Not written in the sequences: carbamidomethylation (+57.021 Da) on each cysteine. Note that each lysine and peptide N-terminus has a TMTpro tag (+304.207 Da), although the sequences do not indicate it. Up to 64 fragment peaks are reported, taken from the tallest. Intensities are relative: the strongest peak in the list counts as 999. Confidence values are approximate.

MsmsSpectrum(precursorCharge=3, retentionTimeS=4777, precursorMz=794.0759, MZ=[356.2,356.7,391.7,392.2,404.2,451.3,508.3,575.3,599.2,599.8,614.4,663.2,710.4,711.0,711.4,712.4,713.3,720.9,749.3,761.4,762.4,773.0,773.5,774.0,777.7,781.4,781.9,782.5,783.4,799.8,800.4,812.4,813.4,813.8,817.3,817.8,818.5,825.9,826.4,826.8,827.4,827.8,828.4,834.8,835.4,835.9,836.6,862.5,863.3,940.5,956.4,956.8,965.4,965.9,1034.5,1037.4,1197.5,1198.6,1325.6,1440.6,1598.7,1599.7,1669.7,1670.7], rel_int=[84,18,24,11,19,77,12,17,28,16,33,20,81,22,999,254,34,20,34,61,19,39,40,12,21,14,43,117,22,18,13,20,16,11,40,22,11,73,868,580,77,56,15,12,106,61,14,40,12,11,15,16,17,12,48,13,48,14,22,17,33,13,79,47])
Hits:
  VGNWTGDYQDGTAPYK, secure, 99%
Mods: only the fixed ones
Precursor mass error: +2.8 ppm
Intensity explained: 67%
Backbone bonds with an ion: 11 of 15
Ions assigned: y3 711.4 | b13-18^2+ 826.4 | y3 13C 712.4 | y4 782.5 | b13^2+ 835.4 | y3^2+ 356.2 | b13 1669.7 | y1 451.3 | b4 761.4 | b8 1197.5 | b7 1034.5 | b13 13C 1670.7 | b5 862.5 | b11^2+ 749.3 | b12 1598.7 | y2 614.4 | b8^2+ 599.2 | y4^2+ 391.7 | b9 1325.6 | y4 13C 783.4 | b9^2+ 663.2 | b4 13C 762.4 | b3 575.3 | b8 13C 1198.6 | b12 13C 1599.7 | b5 13C 863.3

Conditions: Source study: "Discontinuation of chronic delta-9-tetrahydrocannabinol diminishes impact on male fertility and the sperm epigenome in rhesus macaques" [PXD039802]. Taxon: Macaca mulatta. Sample conditions: run type: fraction series; material: seminal fluid; mixed conditions: pre-THC, moderate THC, heavy THC and post-discontinuation samples plus pooled reference. Digestion was done with trypsin. Instrument used: Orbitrap Fusion. Fragments were measured at unit resolution, so match them within 0.5 m/z.